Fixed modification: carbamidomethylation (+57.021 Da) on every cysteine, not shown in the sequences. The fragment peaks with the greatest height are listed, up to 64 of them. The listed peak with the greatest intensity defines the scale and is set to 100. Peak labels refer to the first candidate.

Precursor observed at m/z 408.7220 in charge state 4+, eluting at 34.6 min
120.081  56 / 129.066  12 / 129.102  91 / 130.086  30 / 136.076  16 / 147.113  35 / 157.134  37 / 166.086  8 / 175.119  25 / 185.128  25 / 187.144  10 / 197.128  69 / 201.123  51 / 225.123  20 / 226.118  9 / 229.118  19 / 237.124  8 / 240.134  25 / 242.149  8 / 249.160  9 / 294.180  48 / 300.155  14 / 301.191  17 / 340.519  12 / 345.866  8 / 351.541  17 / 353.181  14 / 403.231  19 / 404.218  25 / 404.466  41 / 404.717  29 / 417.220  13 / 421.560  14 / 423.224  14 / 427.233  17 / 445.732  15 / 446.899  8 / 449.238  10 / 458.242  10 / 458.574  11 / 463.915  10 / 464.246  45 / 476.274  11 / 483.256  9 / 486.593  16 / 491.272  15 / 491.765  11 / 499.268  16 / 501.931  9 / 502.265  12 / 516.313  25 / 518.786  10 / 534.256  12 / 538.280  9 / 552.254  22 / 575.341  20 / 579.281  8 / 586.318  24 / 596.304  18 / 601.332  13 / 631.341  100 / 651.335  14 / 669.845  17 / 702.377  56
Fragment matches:
120.08	Imm-F
129.10	y(1)-H2O
130.09	y(1)-NH3
147.11	y(1)
197.13	a(2)
201.12	internal VE-CO
225.12	b(2)
229.12	internal VE
242.15	internal LQ
294.18	y(2)
353.18	b(3)
404.22	prec-H2O++++
404.47	prec-NH3++++
404.72	prec-NH3++++ M+1
423.22	y(3)
445.73	y(7)-H2O++
446.90	b(11)+++
464.25	b(4)-NH3
491.27	b(8)++
518.79	y(8)++
534.26	y(4)-H2O
579.28	b(5)-NH3
596.30	b(5)
631.34	y(10)-H2O++
651.34	y(5)
669.85	b(11)++
Sequence: (pyro)-QLQKDKEKVEEFK (confidence 99%)
Modifications: cyclisation to pyroglutamate on the N-terminus; Molecular formula: C73H118N18O24; Error: +1.4 ppm; Cleavages seen: 7 of 12; From protein: Structural maintenance of chromosomes protein 4 (SMC4, Q9NTJ3); Protein positions: 417-429; Taxon: Homo sapiens; Observed mass: 1630.859 Da; Residues the ladder does not order: Q1-L2, K4-D5, K6-K8, V9-E10

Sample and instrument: Sample organism: Homo sapiens. Peptides were generated by digestion with trypsin. Ion dissociation was performed by HCD.